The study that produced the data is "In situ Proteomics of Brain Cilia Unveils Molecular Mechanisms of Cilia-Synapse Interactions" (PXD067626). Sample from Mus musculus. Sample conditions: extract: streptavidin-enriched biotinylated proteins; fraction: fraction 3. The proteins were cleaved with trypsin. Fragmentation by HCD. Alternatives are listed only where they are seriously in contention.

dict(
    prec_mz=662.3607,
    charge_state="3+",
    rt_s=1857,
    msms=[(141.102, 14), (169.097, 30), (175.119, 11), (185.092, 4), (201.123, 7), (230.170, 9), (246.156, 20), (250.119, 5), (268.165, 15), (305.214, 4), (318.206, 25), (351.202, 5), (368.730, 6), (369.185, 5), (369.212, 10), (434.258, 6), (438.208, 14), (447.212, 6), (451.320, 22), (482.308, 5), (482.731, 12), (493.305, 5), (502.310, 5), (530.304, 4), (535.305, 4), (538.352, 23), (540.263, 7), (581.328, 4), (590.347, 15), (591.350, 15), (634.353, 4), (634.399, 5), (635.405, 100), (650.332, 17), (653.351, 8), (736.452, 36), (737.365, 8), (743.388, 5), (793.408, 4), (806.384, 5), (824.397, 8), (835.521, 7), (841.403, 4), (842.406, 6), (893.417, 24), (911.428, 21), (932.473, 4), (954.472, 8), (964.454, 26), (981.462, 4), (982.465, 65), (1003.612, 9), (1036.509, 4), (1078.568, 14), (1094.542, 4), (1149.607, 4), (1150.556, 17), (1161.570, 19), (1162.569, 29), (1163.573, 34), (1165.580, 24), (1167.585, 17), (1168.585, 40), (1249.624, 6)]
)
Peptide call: [TMTpro]-ETDSSSAPAVTPSK[TMTpro] (very strong, 99%)
Mods: a TMTpro tag on the N-terminus and a TMTpro tag on K14
Elemental formula: C72[13C]14H143N17[15N]4O31
Intensity explained: 59%
Species: Mus musculus
Stretches of unproven order: P8-A9
Matched peaks: y3 (635.405); b7 (982.465); y4 (736.452); int. AP (169.097); b7-H2O (964.454); y3^2+ (318.206); b6-H2O (893.417); y2 (538.352); y1 (451.320); b6 (911.428); b3 (650.332); b9 (1150.556); int. PAV (268.165); int. AP-CO (141.102); int. PAVT (369.212); y7 (1003.612); b5 (824.397); b4 (737.365); a7 (954.472); int. VT (201.123); y5 (835.521); b1 (434.258); b10 (1249.624); y4^2+ (368.730); y7-H2O^2+ (493.305); b5-H2O (806.384); y7^2+ (502.310); int. PS (185.092); b2 (535.305); whole tag (305.214)